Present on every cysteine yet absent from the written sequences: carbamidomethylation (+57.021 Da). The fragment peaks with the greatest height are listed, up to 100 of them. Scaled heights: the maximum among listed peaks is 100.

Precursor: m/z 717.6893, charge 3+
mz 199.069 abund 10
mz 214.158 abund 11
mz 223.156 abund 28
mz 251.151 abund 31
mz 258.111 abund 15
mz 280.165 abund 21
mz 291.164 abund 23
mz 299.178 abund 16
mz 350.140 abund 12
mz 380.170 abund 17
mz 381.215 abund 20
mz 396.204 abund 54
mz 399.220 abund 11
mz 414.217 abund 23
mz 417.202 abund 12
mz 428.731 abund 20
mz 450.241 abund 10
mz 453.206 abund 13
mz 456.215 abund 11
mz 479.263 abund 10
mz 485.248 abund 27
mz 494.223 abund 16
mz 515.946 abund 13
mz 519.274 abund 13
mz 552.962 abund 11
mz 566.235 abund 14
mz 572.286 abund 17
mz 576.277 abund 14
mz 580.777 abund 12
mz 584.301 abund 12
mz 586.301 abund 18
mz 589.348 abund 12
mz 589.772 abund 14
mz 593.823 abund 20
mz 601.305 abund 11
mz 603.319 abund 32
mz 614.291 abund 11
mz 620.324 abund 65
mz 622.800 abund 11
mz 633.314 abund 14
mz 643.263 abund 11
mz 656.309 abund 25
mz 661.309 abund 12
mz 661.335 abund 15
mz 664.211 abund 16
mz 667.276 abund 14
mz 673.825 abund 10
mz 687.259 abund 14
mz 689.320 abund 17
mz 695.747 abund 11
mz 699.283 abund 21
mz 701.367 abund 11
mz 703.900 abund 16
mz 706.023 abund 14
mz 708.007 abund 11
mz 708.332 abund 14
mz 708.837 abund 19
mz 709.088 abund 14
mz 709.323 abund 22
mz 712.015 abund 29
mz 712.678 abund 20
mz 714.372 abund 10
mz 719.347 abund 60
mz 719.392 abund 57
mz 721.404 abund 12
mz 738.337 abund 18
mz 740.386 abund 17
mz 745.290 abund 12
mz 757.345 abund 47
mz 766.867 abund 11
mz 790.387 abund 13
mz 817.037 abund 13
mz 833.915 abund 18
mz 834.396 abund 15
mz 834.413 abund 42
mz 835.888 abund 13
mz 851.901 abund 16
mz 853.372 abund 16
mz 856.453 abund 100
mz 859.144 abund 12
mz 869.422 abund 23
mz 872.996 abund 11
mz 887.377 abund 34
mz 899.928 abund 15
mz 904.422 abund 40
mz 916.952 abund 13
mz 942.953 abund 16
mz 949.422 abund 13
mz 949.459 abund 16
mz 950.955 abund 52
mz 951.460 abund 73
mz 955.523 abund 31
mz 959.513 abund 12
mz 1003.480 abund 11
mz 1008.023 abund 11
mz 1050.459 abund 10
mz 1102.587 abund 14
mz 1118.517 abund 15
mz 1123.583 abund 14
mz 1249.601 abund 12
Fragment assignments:
ion	m/z
y3	291.164
y5	519.274
y6	620.324
y7	719.392
y8	856.453
y8^2+	428.731
y9	955.523
y10	1102.587
y14^2+	790.387
y15^2+	833.915
y16^2+	869.422
y17^2+	950.955
b2	251.151
b3	414.217
b4	485.248
b5	572.286
b6	719.347
b7^2+	417.202
b3-H2O	396.204
b10-H2O^2+	589.772
b12-NH3^2+	708.332
a2	223.156
precursor-NH3^3+	712.015
int. HVTD	453.206
b12-NH3^2+ M+1	708.837
y17^2+ M+1	951.460
Interpretation: HIYASFNDTFVHVTDLSGK
Estimated probability: 99%
PTMs: none
Chemical formula: C98H143N25O30
Theoretical neutral mass: 2150.0433 Da
Matched intensity: 42%
Cleavage: one end was not made by the enzyme

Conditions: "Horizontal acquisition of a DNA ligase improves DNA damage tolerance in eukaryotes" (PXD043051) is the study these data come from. The biological source of the sample is Adineta vaga. Sample details: material: whole animal soluble protein extract. Peptides were generated by digestion with trypsin. These spectra were measured on timsTOF Pro.